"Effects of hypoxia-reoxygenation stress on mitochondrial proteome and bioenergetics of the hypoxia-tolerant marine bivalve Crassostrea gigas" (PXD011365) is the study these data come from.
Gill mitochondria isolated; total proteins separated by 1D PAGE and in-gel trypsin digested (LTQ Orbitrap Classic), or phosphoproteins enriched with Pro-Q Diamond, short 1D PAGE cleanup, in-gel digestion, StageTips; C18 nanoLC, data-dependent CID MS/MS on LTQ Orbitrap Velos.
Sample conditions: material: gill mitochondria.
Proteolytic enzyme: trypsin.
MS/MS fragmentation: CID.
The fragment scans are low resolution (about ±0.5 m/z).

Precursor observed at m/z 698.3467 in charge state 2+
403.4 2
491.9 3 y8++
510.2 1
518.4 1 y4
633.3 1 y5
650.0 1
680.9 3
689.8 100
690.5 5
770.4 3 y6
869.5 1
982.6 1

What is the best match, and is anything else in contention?
QGIDLVHDDVER (99%)

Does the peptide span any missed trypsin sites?
Missed sites: 0.

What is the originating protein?
Tektin (A0A8W8N7D1), residues 225 to 236 (shared; other genes: 3).